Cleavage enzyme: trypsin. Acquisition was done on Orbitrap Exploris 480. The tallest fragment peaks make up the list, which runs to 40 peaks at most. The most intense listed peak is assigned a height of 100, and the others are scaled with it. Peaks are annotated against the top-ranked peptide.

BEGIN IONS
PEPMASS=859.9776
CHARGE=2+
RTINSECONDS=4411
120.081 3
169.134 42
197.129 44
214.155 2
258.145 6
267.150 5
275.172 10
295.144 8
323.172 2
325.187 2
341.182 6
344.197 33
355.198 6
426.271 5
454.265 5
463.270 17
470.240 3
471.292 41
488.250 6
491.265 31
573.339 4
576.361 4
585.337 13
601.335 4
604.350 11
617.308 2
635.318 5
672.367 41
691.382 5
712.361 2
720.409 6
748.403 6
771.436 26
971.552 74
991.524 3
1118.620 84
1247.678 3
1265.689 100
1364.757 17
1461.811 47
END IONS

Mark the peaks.
y12 (1265.689); y11 (1118.620); y10 (971.552); y14 (1461.811); internal PV (197.129); internal PV-CO (169.134); y7 (672.367); y5 (471.292); internal PVF (344.197); internal PVFF (491.265); y8 (771.436); y13 (1364.757); y6 (585.337); internal PVFFI (604.350); y3 (275.172); internal FF (295.144); b7 (748.403); b4 (355.198); b3 (258.145); a7 (720.409); a5 (426.271); internal PVFFIS (691.382); b5 (454.265); internal FF-CO (267.150); b6 (601.335); a6 (573.339); F immonium (120.081); y12-H2O (1247.678); internal PVGA (325.187)

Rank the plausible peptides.
SGIPVFFISVSNPVGAK
Conf.: 99%

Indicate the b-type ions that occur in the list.
b3, b4, b5, b6 and b7.

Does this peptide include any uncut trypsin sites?
None present.

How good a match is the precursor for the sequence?
The m/z should be 859.9774 in theory, so the error is +0.2 ppm.

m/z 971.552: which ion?
The signal at m/z 971.552 corresponds to y10, namely the last 10 residues (ISVSNPVGAK), charge 1+.